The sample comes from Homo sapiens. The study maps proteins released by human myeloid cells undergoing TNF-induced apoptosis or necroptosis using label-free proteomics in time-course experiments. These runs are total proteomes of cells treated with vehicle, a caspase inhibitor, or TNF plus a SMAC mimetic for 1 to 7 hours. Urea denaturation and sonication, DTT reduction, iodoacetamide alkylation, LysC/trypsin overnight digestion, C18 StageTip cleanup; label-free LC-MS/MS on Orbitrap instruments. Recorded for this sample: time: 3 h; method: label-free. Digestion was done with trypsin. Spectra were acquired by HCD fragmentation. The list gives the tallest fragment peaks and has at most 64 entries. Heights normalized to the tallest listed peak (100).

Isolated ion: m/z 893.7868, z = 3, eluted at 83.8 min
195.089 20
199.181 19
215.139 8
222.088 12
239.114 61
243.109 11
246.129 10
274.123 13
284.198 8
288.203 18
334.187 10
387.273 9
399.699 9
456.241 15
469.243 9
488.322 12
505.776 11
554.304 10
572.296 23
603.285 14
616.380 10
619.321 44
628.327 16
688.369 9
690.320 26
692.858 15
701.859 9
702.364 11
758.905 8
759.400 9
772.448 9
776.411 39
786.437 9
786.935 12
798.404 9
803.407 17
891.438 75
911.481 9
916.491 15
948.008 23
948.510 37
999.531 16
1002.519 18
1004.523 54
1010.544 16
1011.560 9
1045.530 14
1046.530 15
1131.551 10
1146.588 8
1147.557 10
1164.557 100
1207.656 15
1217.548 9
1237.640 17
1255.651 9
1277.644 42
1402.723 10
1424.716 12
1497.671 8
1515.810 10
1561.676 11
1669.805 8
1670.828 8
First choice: THPVHPELVSGTFLC(+57.02)LDC(+57.02)QTVIR
Certainty: near certain, 99%
Not ruled out: none
Chemical formula: C117H187N33O35S2
Explained intensity: 62%
Bonds covered: 15 of 22
Organism: Homo sapiens
Measured neutral mass: 2678.339 Da
Residues the ladder does not order: T1-H2, P3-H5, P6-E7, S10-T12, I22-R23
Interpreted peaks:
239.114,b2+
246.129,internal LC(+57.02)-CO
274.123,internal LC(+57.02)
288.203,y2+
334.187,internal HPV
387.273,y3+
399.699,b7++
456.241,b8++
488.322,y4+
505.776,b9++
572.296,b5+
616.380,y5+
619.321,b12-H2O++
628.327,b12++
692.858,b13-H2O++
701.859,b13++
702.364,b13++ isotope
776.411,y6+
891.438,y7+
911.481,b8+
1004.523,y8+
1010.544,b9+
1045.530,y18-H2O++
1164.557,y9+
1237.640,b12-H2O+
1255.651,b12+
1277.644,y10+
1402.723,b13+
1424.716,y11+
1515.810,b14+
1669.805,y14+